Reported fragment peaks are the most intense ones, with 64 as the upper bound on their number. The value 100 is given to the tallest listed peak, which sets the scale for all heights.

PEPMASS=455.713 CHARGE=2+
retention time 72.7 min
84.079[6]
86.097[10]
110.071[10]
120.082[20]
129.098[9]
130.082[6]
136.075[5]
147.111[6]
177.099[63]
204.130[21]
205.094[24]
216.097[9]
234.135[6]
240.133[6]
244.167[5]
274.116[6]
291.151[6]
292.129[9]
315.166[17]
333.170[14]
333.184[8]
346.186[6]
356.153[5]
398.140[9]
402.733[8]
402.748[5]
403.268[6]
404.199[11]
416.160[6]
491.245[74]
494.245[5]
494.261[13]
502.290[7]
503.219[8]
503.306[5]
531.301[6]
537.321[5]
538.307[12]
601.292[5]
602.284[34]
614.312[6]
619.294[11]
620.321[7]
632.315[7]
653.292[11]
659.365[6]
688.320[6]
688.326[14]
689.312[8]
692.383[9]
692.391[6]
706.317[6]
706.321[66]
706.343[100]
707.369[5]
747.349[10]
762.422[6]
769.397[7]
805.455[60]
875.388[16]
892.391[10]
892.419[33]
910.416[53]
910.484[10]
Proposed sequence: GFSQSAE(+57.02)K
Est. probability: 70%
Not ruled out: another sequence or form (30%)
Marked peaks:
  706.343 y6
  491.245 y4
  177.099 a2
  910.416 p
  602.284 y5-NH3
  205.094 b2
  120.082 immonium F
  315.166 y2-H2O
  688.326 y6-H2O
  333.170 y2
  619.294 y5
  292.129 b3
  689.312 y6-NH3
  84.079 immonium K-NH3
  274.116 b3-H2O
  147.111 y1
  601.292 y5-H2O

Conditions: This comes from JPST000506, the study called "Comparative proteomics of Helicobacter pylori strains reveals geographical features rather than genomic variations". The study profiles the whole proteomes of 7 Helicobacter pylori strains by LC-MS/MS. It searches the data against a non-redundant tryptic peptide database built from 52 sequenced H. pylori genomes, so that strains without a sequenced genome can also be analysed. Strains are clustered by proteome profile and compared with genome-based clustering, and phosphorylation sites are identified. Sample conditions: organism: Helicobacter pylori. Digestion enzyme: trypsin.